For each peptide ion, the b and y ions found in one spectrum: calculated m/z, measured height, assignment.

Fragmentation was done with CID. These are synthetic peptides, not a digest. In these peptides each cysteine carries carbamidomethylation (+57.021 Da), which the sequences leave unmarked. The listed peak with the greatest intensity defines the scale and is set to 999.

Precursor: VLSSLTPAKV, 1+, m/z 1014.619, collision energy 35
mass=300.1918, height=13 = b3
mass=317.2183, height=17 = y3
mass=387.2238, height=36 = b4
mass=414.2711, height=999 = y4
mass=500.3079, height=45 = b5
mass=515.3188, height=245 = y5
mass=601.3555, height=123 = b6
mass=628.4028, height=51 = y6
mass=698.4083, height=32 = b7
mass=715.4349, height=118 = y7
mass=769.4454, height=76 = b8
mass=802.4669, height=217 = y8
mass=897.5404, height=121 = b9
mass=915.5510, height=260 = y9

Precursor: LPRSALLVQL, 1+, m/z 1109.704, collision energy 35
mass=367.2452, height=33 = b3
mass=454.2773, height=9 = b4
mass=525.3143, height=18 = b5
mass=585.3970, height=12 = y5
mass=638.3984, height=31 = b6
mass=656.4341, height=2 = y6
mass=751.4825, height=77 = b7
mass=850.5509, height=110 = b8
mass=899.5673, height=474 = y8
mass=978.6095, height=315 = b9
mass=996.6201, height=999 = y9

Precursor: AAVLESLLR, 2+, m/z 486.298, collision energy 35
mass=143.0815, height=41 = b2
mass=175.1190, height=126 = y1
mass=242.1499, height=433 = b3
mass=288.2030, height=308 = y2
mass=309.1845, height=3 = y5++
mass=355.2340, height=380 = b4
mass=365.7265, height=25 = y6++
mass=401.2871, height=149 = y3
mass=415.2607, height=809 = y7++
mass=450.7793, height=28 = y8++
mass=571.3086, height=91 = b6
mass=617.3617, height=999 = y5
mass=684.3926, height=164 = b7
mass=730.4457, height=990 = y6
mass=797.4767, height=168 = b8
mass=829.5142, height=347 = y7
mass=900.5513, height=7 = y8

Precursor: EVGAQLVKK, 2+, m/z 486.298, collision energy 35
mass=147.1128, height=86 = y1
mass=229.1183, height=97 = b2
mass=244.1838, height=2 = y4++
mass=275.2078, height=225 = y2
mass=286.1397, height=18 = b3
mass=308.2130, height=11 = y5++
mass=343.7316, height=28 = y6++
mass=357.1768, height=24 = b4
mass=372.2423, height=512 = y7++
mass=374.2762, height=119 = y3
mass=413.2451, height=8 = b8++
mass=421.7766, height=515 = y8++
mass=485.2354, height=1 = b5
mass=487.3603, height=2 = y4
mass=598.3195, height=105 = b6
mass=615.4188, height=209 = y5
mass=686.4559, height=67 = y6
mass=697.3879, height=112 = b7
mass=743.4774, height=999 = y7
mass=825.4828, height=116 = b8
mass=842.5458, height=9 = y8

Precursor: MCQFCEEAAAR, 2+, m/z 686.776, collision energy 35
mass=246.1561, height=130 = y2
mass=259.1401, height=8 = y5++
mass=292.0784, height=314 = b2
mass=317.1932, height=197 = y3
mass=323.6614, height=1 = y6++
mass=388.2303, height=259 = y4
mass=403.6767, height=17 = y7++
mass=420.1370, height=251 = b3
mass=477.2109, height=7 = y8++
mass=517.2729, height=228 = y5
mass=541.2402, height=125 = y9++
mass=567.2054, height=251 = b4
mass=621.2555, height=600 = y10++
mass=646.3155, height=336 = y6
mass=727.2360, height=84 = b5
mass=806.3461, height=763 = y7
mass=856.2786, height=86 = b6
mass=953.4146, height=967 = y8
mass=985.3212, height=117 = b7
mass=1056.3584, height=134 = b8
mass=1081.4731, height=999 = y9
mass=1127.3955, height=154 = b9
mass=1198.4326, height=138 = b10
mass=1241.5038, height=40 = y10

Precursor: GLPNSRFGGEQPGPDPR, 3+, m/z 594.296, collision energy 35
mass=171.1128, height=4 = b2
mass=175.1190, height=23 = y1
mass=194.1030, height=4 = y3++
mass=242.6293, height=2 = y4++
mass=268.1656, height=3 = b3
mass=272.1717, height=999 = y2
mass=313.1745, height=1 = b6++
mass=319.6665, height=95 = y6++
mass=382.2085, height=5 = b4
mass=383.6957, height=16 = y7++
mass=386.7086, height=4 = b7++
mass=387.1987, height=4 = y3
mass=415.2194, height=3 = b8++
mass=443.7301, height=4 = b9++
mass=448.2170, height=5 = y8++
mass=469.2405, height=10 = b5
mass=484.2514, height=22 = y4
mass=505.2385, height=10 = y10++
mass=508.2514, height=30 = b10++
mass=541.2729, height=37 = y5
mass=572.2807, height=329 = b11++
mass=578.7727, height=32 = y11++
mass=620.8071, height=42 = b12++
mass=625.3416, height=22 = b6
mass=638.3256, height=369 = y6
mass=649.3178, height=55 = b13++
mass=656.8233, height=17 = y12++
mass=697.8442, height=4 = b14++
mass=757.3608, height=80 = y14++
mass=766.3842, height=20 = y7
mass=772.4100, height=12 = b7
mass=803.8840, height=1 = b16++
mass=829.4315, height=12 = b8
mass=886.4530, height=10 = b9
mass=895.4268, height=2 = y8
mass=952.4483, height=2 = y9
mass=1009.4697, height=2 = y10
mass=1015.4955, height=32 = b10
mass=1143.5542, height=113 = b11
mass=1156.5382, height=1 = y11
mass=1297.6284, height=1 = b13

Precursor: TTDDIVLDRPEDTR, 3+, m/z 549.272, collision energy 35
mass=175.1190, height=38 = y1
mass=196.1004, height=1 = y3++
mass=203.1026, height=81 = b2
mass=276.1666, height=362 = y2
mass=309.1481, height=15 = y5++
mass=318.1296, height=15 = b3
mass=387.1987, height=50 = y6++
mass=391.1936, height=5 = y3
mass=433.1565, height=33 = b4
mass=444.7121, height=78 = y7++
mass=501.2542, height=195 = y8++
mass=515.2642, height=60 = b9++
mass=520.2361, height=4 = y4
mass=550.7884, height=5 = y9++
mass=563.7906, height=3 = b10++
mass=607.3304, height=86 = y10++
mass=617.2889, height=47 = y5
mass=628.3119, height=9 = b11++
mass=645.3090, height=34 = b6
mass=664.8439, height=107 = y11++
mass=685.8253, height=115 = b12++
mass=722.3574, height=999 = y12++
mass=736.3492, height=1 = b13++
mass=758.3931, height=22 = b7
mass=772.8812, height=125 = y13++
mass=773.3900, height=125 = y6
mass=873.4200, height=12 = b8
mass=888.4170, height=1 = y7
mass=1001.5010, height=1 = y8
mass=1029.5211, height=20 = b9

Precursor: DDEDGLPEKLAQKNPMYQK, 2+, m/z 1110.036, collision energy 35
mass=360.1038, height=2 = b3
mass=438.2347, height=62 = y3
mass=475.1307, height=16 = b4
mass=532.1522, height=28 = b5
mass=569.2752, height=28 = y4
mass=592.2775, height=3 = b11++
mass=645.2362, height=66 = b6
mass=656.3068, height=5 = b12++
mass=666.3279, height=304 = y5
mass=674.8739, height=47 = y11++
mass=777.3757, height=8 = b14++
mass=780.3709, height=266 = y6
mass=787.9216, height=542 = y13++
mass=825.9021, height=4 = b15++
mass=844.4636, height=47 = y14++
mass=871.3316, height=13 = b8
mass=872.9744, height=999 = y15++
mass=891.4224, height=49 = b16++
mass=908.4658, height=126 = y7
mass=930.4879, height=153 = y16++
mass=972.9540, height=26 = b17++
mass=995.0092, height=483 = y17++
mass=999.4266, height=10 = b9
mass=1036.5244, height=145 = y8
mass=1036.9833, height=145 = b18++
mass=1052.5226, height=576 = y18++
mass=1112.5106, height=11 = b10
mass=1183.5477, height=45 = b11
mass=1220.6456, height=163 = y10
mass=1311.6063, height=57 = b12
mass=1348.7406, height=93 = y11
mass=1439.7013, height=144 = b13
mass=1477.7832, height=9 = y12
mass=1553.7441, height=80 = b14
mass=1574.8359, height=250 = y13
mass=1650.7970, height=2 = b15
mass=1744.9414, height=4 = y15
mass=1781.8374, height=30 = b16
mass=1944.9008, height=30 = b17

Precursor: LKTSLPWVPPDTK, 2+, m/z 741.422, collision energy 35
mass=242.1863, height=42 = b2
mass=248.1605, height=75 = y2
mass=328.6843, height=2 = y6++
mass=343.2340, height=22 = b3
mass=363.1874, height=14 = y3
mass=413.7447, height=11 = b7++
mass=430.2660, height=66 = b4
mass=460.2402, height=30 = y4
mass=463.2789, height=4 = b8++
mass=470.2504, height=15 = y8++
mass=543.3501, height=311 = b5
mass=557.2930, height=999 = y5
mass=560.3317, height=14 = b10++
mass=570.3084, height=8 = y10++
mass=617.8452, height=10 = b11++
mass=640.4028, height=29 = b6
mass=656.3614, height=91 = y6
mass=668.3690, height=41 = b12++
mass=684.8797, height=53 = y12++
mass=826.4822, height=46 = b7
mass=842.4407, height=36 = y7
mass=925.5505, height=826 = b8
mass=939.4935, height=936 = y8
mass=1022.6033, height=24 = b9
mass=1052.5775, height=45 = y9
mass=1119.6561, height=3 = b10
mass=1139.6095, height=71 = y10
mass=1234.6830, height=265 = b11
mass=1240.6572, height=190 = y11
mass=1335.7307, height=15 = b12
mass=1368.7522, height=3 = y12

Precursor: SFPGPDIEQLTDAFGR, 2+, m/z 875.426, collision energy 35
mass=332.1605, height=1 = b3
mass=379.2088, height=3 = y3
mass=389.1819, height=1 = b4
mass=450.2459, height=15 = y4
mass=486.2347, height=1 = b5
mass=565.2729, height=5 = y5
mass=575.2986, height=1 = y10++
mass=601.2617, height=1 = b6
mass=666.3206, height=9 = y6
mass=681.3384, height=11 = y12++
mass=709.8492, height=2 = y13++
mass=714.3457, height=5 = b7
mass=758.3755, height=999 = y14++
mass=779.4046, height=6 = y7
mass=831.9097, height=3 = y15++
mass=843.3883, height=3 = b8
mass=907.4632, height=7 = y8
mass=971.4469, height=2 = b9
mass=1036.5059, height=15 = y9
mass=1084.5310, height=4 = b10
mass=1149.5898, height=11 = y10
mass=1185.5786, height=2 = b11
mass=1264.6168, height=1 = y11
mass=1300.6056, height=5 = b12
mass=1361.6696, height=8 = y12
mass=1371.6427, height=2 = b13
mass=1418.6910, height=7 = y13
mass=1515.7438, height=8 = y14
mass=1518.7111, height=3 = b14
mass=1575.7325, height=1 = b15

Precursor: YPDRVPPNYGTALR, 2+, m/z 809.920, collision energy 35
mass=261.1234, height=9 = b2
mass=288.2030, height=9 = y2
mass=359.2401, height=9 = y3
mass=376.1503, height=4 = b3
mass=413.2163, height=9 = b7++
mass=446.2378, height=8 = y8++
mass=460.2878, height=10 = y4
mass=470.2378, height=11 = b8++
mass=494.7642, height=41 = y9++
mass=517.3093, height=19 = y5
mass=532.2514, height=165 = b4
mass=544.2984, height=7 = y10++
mass=551.7695, height=10 = b9++
mass=580.2802, height=23 = b10++
mass=622.3489, height=999 = y11++
mass=630.8040, height=25 = b11++
mass=631.3198, height=117 = b5
mass=679.8624, height=214 = y12++
mass=680.3726, height=214 = y6
mass=722.8646, height=15 = b13++
mass=728.3726, height=29 = b6
mass=728.3888, height=29 = y13++
mass=794.4155, height=25 = y7
mass=825.4254, height=9 = b7
mass=891.4683, height=48 = y8
mass=939.4683, height=24 = b8
mass=988.5211, height=554 = y9
mass=1087.5895, height=229 = y10
mass=1102.5316, height=22 = b9
mass=1159.5531, height=21 = b10
mass=1243.6906, height=7 = y11
mass=1260.6007, height=10 = b11
mass=1331.6378, height=20 = b12
mass=1358.7175, height=6 = y12
mass=1444.7219, height=80 = b13

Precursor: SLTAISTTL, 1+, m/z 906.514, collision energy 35
mass=334.1973, height=10 = y3
mass=373.2082, height=168 = b4
mass=421.2293, height=25 = y4
mass=486.2922, height=769 = b5
mass=534.3134, height=160 = y5
mass=573.3243, height=358 = b6
mass=605.3505, height=119 = y6
mass=674.3719, height=405 = b7
mass=706.3981, height=198 = y7
mass=775.4196, height=999 = b8
mass=819.4822, height=85 = y8

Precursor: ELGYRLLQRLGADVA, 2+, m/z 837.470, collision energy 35
mass=243.1339, height=1 = b2
mass=300.1554, height=3 = b3
mass=304.1503, height=1 = y3
mass=375.1874, height=1 = y4
mass=415.2299, height=19 = y8++
mass=423.2476, height=2 = b7++
mass=432.2089, height=2 = y5
mass=463.2187, height=3 = b4
mass=487.2769, height=2 = b8++
mass=528.3140, height=1 = y10++
mass=545.2930, height=5 = y6
mass=565.3275, height=19 = b9++
mass=606.3646, height=7 = y11++
mass=619.3198, height=20 = b5
mass=650.3802, height=8 = b11++
mass=685.8988, height=26 = b12++
mass=687.8962, height=12 = y12++
mass=701.3940, height=16 = y7
mass=716.4070, height=17 = y13++
mass=732.4039, height=11 = b6
mass=743.4122, height=999 = b13++
mass=772.9490, height=222 = y14++
mass=792.9465, height=88 = b14++
mass=829.4526, height=21 = y8
mass=845.4880, height=12 = b7
mass=942.5367, height=22 = y9
mass=973.5466, height=21 = b8
mass=1055.6207, height=27 = y10
mass=1129.6477, height=5 = b9
mass=1211.7219, height=1 = y11
mass=1242.7317, height=1 = b10
mass=1299.7532, height=1 = b11
mass=1370.7903, height=1 = b12
mass=1374.7852, height=1 = y12
mass=1431.8066, height=1 = y13
mass=1544.8907, height=1 = y14